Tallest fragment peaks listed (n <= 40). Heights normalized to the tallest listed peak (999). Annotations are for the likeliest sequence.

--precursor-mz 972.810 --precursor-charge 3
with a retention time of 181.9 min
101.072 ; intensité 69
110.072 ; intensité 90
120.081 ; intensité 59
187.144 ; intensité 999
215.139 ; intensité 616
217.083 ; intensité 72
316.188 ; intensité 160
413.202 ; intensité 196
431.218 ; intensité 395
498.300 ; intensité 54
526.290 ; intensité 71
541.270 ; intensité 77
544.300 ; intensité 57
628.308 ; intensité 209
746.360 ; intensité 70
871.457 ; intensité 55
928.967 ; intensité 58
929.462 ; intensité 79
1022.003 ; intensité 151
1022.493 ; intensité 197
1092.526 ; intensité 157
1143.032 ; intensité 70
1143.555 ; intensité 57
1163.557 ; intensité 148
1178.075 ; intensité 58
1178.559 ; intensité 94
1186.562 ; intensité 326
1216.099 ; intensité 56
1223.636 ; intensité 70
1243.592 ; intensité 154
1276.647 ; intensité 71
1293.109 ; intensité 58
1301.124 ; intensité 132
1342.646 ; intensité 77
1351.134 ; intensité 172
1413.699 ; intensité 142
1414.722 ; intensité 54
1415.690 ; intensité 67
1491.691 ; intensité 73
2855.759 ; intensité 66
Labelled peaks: 541.27: y4+, 628.31: y5+ +S, 1092.53: y9+, 1163.56: y10+ +A, 1276.65: y11+ +L, 1413.70: y12+ +H, 871.46: y15++ +NTL, 928.97: y16++ +D, 1022.00: y17++ +W, 1143.56: y19++ +N[Deamidated]Q, 1243.59: y21++ +IS, 1301.12: y22++ +D, 215.14: b2+ +TL, 316.19: b3+ +T, 431.22: b4+ +D, 544.30: b5+ +I, 746.36: b7+ +SN[Deamidated], 1178.08: y20-H2O++, 1178.56: y20-NH3++, 1342.65: y23-H2O++, 413.20: b4-H2O+, 526.29: b5-H2O+, 187.14: a2+, 217.08: int TD, 101.07: imm(Q), 110.07: imm(H), 929.46: y16++ isotope
First choice: TLTDISN[Deamidated]QWDNTLHLASTYLSHQEK
Confidence in the match: very likely, 85%
Not ruled out: TLTDISNQ[Deamidated]WDNTLHLASTYLSHQEK (long shot, 5%); TLTDISNQWDNTLHLASTYLSHQEK as its M+1 isotope (long shot, 5%)
PTMs: deamidation on N7 | Elemental formula: C127H194N34O45 | Matched intensity: 77% | Source protein: Nesprin-2 (SYNE2, Q8WXH0) | Protein's organism: Homo sapiens | Measured neutral mass: 2915.408 Da

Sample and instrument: Species: Homo sapiens. Experimental condition: material: cell line. Protease for the digest: trypsin. Peptides were fragmented with HCD.